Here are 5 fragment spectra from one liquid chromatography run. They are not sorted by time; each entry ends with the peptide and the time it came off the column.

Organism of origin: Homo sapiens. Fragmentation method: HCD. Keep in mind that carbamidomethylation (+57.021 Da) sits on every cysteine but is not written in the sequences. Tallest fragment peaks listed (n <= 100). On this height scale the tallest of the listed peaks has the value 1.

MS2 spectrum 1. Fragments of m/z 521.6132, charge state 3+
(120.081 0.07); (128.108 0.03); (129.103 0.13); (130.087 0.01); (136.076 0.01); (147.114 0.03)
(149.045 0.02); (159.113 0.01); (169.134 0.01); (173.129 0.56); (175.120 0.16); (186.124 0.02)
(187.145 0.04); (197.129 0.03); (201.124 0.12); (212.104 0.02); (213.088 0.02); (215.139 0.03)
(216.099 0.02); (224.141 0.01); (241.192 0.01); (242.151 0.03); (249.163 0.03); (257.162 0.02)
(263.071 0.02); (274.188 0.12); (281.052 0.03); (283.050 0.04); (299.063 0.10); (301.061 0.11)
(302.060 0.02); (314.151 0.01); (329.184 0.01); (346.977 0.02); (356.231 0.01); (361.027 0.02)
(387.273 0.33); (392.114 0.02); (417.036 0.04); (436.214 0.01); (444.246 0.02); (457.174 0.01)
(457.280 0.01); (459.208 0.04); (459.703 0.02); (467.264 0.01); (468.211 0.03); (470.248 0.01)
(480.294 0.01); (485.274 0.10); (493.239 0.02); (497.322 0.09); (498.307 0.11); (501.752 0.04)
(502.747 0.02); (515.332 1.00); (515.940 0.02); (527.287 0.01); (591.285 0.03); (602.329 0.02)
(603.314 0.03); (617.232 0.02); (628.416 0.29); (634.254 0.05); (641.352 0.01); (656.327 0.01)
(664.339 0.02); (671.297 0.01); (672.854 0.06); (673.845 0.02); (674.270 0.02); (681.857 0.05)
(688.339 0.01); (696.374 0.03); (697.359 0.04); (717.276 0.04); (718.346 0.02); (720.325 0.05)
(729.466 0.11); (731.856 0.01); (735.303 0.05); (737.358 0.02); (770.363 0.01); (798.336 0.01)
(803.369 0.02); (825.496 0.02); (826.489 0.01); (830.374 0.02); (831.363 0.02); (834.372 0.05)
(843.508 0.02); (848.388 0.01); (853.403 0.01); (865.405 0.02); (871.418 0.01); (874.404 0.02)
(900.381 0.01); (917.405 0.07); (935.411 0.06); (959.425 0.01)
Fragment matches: 515.332 = y4, 173.129 = a2, 387.273 = y3, 628.416 = y5, 175.120 = y1, 274.188 = y2, 201.124 = b2, 498.307 = y4-17, 729.466 = y6, 497.322 = y4-18, 917.405 = b8-18, 935.411 = b8, 672.854 = y11-18^2+, 681.857 = y11^2+, 834.372 = b7, 720.325 = b6, 459.208 = b8-18^2+, 187.145 = internal TL-28, 468.211 = b8^2+, 197.129 = internal TL-18, 242.151 = internal LQ, 215.139 = internal TL, 591.285 = b5, 843.508 = y7, 257.162 = y2-17, 459.703 = b8-17^2+, 444.246 = b4, 216.099 = internal NT, 263.071 = internal DM(ox), 515.940 = prec-17^3+, 392.114 = internal DM(ox)E, 825.496 = y7-18, 527.287 = b5-64, 871.418 = b8-64, 356.231 = y6-18^2+, 826.489 = y7-17, 656.327 = b6-64, 329.184 = internal NTL
Candidate sequences:
1. SIKDM(ox)ENTLQLVR [high]
tR = 35.4 min

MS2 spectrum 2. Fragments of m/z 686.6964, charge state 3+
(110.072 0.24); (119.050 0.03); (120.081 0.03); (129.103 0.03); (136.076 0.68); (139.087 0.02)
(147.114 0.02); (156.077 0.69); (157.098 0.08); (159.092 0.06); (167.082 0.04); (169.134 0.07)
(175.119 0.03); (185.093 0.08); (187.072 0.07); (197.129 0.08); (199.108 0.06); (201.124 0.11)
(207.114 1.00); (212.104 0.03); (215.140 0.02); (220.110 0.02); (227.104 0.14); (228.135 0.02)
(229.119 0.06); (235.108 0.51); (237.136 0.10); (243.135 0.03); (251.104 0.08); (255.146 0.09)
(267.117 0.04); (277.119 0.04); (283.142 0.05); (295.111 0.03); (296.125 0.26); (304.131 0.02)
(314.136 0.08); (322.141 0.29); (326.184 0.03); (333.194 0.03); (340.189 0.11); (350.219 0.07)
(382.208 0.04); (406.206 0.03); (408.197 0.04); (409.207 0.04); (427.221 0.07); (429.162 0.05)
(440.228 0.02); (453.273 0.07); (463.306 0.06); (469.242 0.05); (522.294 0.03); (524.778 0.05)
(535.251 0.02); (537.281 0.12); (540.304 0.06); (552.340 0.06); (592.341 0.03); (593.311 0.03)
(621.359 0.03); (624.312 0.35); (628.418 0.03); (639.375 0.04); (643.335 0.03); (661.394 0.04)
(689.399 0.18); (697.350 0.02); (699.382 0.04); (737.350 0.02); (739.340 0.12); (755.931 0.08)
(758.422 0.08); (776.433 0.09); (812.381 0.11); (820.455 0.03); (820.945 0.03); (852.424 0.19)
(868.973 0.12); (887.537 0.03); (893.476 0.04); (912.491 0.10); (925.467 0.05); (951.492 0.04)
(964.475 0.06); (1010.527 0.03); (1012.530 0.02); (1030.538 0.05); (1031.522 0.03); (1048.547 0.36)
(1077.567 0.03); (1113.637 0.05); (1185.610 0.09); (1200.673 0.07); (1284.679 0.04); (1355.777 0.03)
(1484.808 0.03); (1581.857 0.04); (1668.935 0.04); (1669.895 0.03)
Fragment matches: 207.114 = a2, 156.077 = y1, 136.076 = Imm-Y, 235.108 = b2, 1048.547 = y10, 624.312 = y6, 322.141 = b3, 296.125 = internal SPE-18, 110.072 = Imm-H, 852.424 = y8, 689.399 = internal PELIVH, 227.104 = internal PE, 537.281 = y5, 868.973 = y16^2+, 739.340 = y7, 201.124 = internal LD-28, 340.189 = internal PEL, 912.491 = y17^2+, 237.136 = y2-18, 1185.610 = y11, 255.146 = y2, 314.136 = internal SPE, 197.129 = internal PV, 251.104 = internal YS, 157.098 = internal SP-28, 185.093 = internal SP, 755.931 = y14^2+, 427.221 = internal SPEL, 169.134 = internal PV-28, 350.219 = internal IVH, 453.273 = internal PELI, 229.119 = internal LD, 552.340 = internal PELIV, 463.306 = internal LIVH, 199.108 = internal PE-28, 1030.538 = y10-18, 524.778 = y10^2+, 283.142 = internal PNA, 167.082 = internal SP-18, 893.476 = b17-18^2+, 699.382 = y13^2+, 951.492 = y9, 382.208 = internal PNAV, 1284.679 = y12, 820.455 = y15^2+, 1031.522 = y10-17, 243.135 = internal EL, 212.104 = y4-17^2+, 593.311 = y11^2+, 326.184 = y3, 1010.527 = b9, 304.131 = b3-18, 215.140 = internal EL-28, 440.228 = y4
Candidate sequences:
1. AYSPELIVHPVLDSPNAVH [high]
tR = 45.0 min

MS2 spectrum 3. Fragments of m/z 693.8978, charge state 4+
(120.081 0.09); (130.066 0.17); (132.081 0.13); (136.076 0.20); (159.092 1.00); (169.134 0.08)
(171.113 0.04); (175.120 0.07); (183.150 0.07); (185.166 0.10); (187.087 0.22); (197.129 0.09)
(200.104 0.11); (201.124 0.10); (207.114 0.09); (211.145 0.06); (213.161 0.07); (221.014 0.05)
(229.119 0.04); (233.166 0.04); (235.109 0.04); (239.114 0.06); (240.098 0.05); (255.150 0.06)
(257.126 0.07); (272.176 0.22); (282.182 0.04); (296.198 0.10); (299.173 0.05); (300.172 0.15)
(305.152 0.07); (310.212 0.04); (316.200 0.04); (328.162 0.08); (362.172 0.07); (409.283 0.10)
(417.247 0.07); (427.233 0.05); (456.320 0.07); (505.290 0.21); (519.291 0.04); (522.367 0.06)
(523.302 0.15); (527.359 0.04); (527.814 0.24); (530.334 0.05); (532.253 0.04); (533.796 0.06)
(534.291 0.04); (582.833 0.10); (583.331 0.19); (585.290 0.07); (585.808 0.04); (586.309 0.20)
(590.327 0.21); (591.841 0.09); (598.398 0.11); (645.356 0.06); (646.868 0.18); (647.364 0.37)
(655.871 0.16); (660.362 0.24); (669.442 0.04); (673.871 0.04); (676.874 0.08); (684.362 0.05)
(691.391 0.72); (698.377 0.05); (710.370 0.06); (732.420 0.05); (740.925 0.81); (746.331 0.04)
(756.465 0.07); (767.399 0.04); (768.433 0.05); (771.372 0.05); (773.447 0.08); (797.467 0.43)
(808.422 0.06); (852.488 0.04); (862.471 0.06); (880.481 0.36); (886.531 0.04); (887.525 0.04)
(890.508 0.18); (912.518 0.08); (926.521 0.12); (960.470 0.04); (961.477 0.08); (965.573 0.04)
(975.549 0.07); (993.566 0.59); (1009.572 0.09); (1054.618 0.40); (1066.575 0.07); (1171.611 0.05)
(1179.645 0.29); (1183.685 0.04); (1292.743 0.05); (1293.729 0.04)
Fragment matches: 159.092 = Imm-W, 740.925 = y13^2+, 691.391 = y12^2+, 993.566 = b10, 797.467 = y14^2+, 1054.618 = y9, 647.364 = y11-17^2+, 880.481 = b9, 1179.645 = b11, 527.814 = y9^2+, 660.362 = y5, 272.176 = internal LW-28, 505.290 = y4-18, 136.076 = Imm-Y, 583.331 = y10-17^2+, 890.508 = y15^2+, 655.871 = y11^2+, 523.302 = y4, 300.172 = internal LW, 200.104 = internal AQ, 201.124 = internal ID-28, 185.166 = internal VI-28, 409.283 = b4, 296.198 = internal PVV, 591.841 = y10^2+, 197.129 = internal PV, 328.162 = internal AQQ, 773.447 = y6, 169.134 = internal PV-28, 213.161 = internal VI, 257.126 = internal QQ, 183.150 = a2, 211.145 = b2, 522.367 = b5, 862.471 = b9-18, 427.233 = internal VAQQ, 299.173 = internal VAQ, 732.420 = y13-17^2+, 229.119 = internal ID, 852.488 = a9, 965.573 = a10, 171.113 = internal GL, 310.212 = b3, 886.531 = y7, 282.182 = internal PAL
Candidate sequences:
1. IPVVIDADGLWLVAQQPALIHGYRK [high]
tR = 58.2 min

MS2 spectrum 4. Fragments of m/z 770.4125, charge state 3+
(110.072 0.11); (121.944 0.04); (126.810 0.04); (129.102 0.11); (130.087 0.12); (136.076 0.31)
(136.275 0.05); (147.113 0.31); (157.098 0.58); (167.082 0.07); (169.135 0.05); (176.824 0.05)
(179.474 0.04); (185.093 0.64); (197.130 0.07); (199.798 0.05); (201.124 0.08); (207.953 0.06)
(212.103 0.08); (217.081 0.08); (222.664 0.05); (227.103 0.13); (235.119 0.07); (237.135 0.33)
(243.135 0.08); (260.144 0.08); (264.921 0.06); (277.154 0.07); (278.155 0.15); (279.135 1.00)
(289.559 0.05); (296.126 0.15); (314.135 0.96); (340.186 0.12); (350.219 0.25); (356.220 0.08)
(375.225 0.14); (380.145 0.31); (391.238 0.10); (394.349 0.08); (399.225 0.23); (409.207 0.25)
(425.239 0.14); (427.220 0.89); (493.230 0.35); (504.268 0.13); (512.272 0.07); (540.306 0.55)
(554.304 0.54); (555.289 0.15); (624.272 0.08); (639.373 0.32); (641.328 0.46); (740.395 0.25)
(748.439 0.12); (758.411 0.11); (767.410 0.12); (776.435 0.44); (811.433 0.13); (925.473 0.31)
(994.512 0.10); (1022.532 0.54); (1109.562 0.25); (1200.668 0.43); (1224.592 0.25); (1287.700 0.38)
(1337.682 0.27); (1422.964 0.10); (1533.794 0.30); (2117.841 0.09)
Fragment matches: 314.135 = b3, 427.220 = b4, 185.093 = b2, 157.098 = a2, 540.306 = b5, 1022.532 = y9, 641.328 = y5, 776.435 = b7, 1200.668 = b11, 1287.700 = b12, 237.135 = internal VH, 639.373 = b6, 925.473 = y8, 147.113 = y1, 1533.794 = y14, 1337.682 = y12, 409.207 = b4-18, 1109.562 = y10, 740.395 = y6, 1224.592 = y11, 350.219 = internal IVH, 399.225 = a4, 555.289 = y10^2+, 296.126 = b3-18, 375.225 = y3, 425.239 = internal PVLD, 504.268 = y4, 811.433 = y7, 227.103 = internal PE, 130.087 = y1-17, 340.186 = internal PEL, 748.439 = a7, 129.102 = y1-18, 110.072 = Imm-H, 212.103 = internal PN, 243.135 = internal EL, 356.220 = internal ELI, 512.272 = internal PVLDS, 235.119 = internal HP, 197.130 = internal PV, 167.082 = b2-18, 169.135 = internal PV-28
Candidate sequences:
1. SPELIVHPVLDSPNAVHEVEK [high]
tR = 44.1 min

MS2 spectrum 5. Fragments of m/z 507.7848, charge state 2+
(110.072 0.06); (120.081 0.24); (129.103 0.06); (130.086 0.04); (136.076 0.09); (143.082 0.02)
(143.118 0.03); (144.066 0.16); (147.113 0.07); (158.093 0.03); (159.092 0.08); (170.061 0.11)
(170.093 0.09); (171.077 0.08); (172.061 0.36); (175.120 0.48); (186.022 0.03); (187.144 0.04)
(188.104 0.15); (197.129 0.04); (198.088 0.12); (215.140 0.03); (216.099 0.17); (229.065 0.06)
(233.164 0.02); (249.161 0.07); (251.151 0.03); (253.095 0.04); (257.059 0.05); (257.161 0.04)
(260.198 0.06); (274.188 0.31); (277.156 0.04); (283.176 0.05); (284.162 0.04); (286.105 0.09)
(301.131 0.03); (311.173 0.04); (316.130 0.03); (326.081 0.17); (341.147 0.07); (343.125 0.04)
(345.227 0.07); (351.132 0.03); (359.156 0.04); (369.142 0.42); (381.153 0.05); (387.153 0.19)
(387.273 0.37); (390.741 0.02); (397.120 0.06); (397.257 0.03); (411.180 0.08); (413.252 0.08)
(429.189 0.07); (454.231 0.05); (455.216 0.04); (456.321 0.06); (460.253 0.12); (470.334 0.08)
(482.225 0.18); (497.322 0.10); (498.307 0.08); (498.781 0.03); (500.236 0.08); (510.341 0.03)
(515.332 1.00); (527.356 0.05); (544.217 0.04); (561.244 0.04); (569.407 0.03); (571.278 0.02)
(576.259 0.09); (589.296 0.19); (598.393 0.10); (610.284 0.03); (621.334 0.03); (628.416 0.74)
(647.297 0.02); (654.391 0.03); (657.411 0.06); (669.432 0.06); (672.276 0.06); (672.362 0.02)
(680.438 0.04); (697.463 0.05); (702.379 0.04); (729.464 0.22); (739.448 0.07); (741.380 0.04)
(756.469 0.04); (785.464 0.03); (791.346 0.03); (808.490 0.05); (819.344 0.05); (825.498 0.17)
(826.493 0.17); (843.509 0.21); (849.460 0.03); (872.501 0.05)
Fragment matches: 515.332 = y4, 628.416 = y5, 175.120 = y1, 369.142 = b3-18, 387.273 = y3, 172.061 = b1, 274.188 = y2, 729.464 = y6, 843.509 = y7, 387.153 = b3, 482.225 = b4-18, 216.099 = internal NT, 825.498 = y7-18, 144.066 = a1, 188.104 = internal NT-28, 198.088 = internal NT-18, 497.322 = y4-18, 286.105 = b2, 413.252 = y7-18^2+, 500.236 = b4, 498.307 = y4-17, 359.156 = a3, 257.161 = y2-17, 187.144 = internal TL-28, 197.129 = internal TL-18, 741.380 = b6, 215.140 = internal TL, 158.093 = y1-17, 498.781 = prec-18^2+, 610.284 = b5-18
Candidate sequences:
1. (ac)-ENTLQLVR [high]
tR = 41.2 min